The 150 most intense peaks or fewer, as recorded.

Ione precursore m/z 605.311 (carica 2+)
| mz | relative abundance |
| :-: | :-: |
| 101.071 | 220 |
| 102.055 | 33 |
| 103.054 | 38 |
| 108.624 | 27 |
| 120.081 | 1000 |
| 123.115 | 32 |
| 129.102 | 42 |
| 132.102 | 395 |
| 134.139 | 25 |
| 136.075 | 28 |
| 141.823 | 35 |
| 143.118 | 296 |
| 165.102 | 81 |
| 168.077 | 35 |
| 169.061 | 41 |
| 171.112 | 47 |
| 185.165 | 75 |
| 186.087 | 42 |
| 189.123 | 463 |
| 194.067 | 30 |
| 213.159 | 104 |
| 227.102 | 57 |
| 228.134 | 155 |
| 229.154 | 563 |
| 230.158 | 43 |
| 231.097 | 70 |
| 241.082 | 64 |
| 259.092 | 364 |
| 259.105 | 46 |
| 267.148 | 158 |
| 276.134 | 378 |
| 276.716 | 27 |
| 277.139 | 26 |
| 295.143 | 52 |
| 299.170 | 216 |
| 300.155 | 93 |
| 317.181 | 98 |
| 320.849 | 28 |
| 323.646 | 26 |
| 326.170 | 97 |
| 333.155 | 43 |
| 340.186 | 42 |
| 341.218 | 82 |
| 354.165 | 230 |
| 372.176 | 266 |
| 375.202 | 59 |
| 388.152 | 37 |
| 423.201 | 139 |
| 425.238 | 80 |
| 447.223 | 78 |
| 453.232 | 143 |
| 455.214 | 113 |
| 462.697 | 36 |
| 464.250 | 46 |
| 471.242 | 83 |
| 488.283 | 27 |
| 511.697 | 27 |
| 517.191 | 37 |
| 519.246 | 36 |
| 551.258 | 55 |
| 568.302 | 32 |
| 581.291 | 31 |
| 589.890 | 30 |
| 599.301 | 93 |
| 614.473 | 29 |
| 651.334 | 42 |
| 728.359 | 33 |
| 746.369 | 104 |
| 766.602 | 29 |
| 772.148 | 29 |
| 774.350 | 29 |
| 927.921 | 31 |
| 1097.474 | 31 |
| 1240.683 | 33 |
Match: EEIVQFFQGL (prob. 99%)
Molecular formula: C57H84N12O17
Theoretical neutral mass: 1208.6077 Da
Explained intensity: 71%
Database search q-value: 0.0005
Taxon: Homo sapiens
Neutral mass: 1208.607 Da
Termini: one end was not made by the enzyme
Order taken from the database: none
Fragment ions: 132.102 -> y_1 | 189.123 -> y_2 | 317.181 -> y_3 | 464.250 -> y_4 | 259.092 -> b_2 | 372.176 -> b_3 | 471.242 -> b_4 | 599.301 -> b_5 | 746.369 -> b_6 | 171.112 -> y_2-H2O | 299.170 -> y_3-H2O | 300.155 -> y_3-NH3 | 447.223 -> y_4-NH3 | 241.082 -> b_2-H2O | 354.165 -> b_3-H2O | 453.232 -> b_4-H2O | 581.291 -> b_5-H2O | 728.359 -> b_6-H2O | 102.055 -> a_1 | 231.097 -> a_2 | 185.165 -> internal IV-CO | 186.087 -> internal QG | 213.159 -> internal IV | 228.134 -> internal VQ | 267.148 -> internal FF-CO | 276.134 -> internal QF | 295.143 -> internal FF | 333.155 -> internal FQG | 341.218 -> internal IVQ | 375.202 -> internal VQF | 423.201 -> internal QFF | 488.283 -> internal IVQF | 551.258 -> internal QFFQ | 101.071 -> Imm-Q | 120.081 -> Imm-F | 277.139 -> internal QF 13C

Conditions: Organism: Homo sapiens. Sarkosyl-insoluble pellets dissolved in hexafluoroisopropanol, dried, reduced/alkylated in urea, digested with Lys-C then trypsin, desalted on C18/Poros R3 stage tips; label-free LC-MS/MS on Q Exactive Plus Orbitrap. Sample details: material: brain; extract: sarkosyl-insoluble fraction; clinical group: Parkinson's disease; method: label-free LC-MS/MS, Q Exactive Plus. The protease here was trypsin. Fragmentation mode: HCD.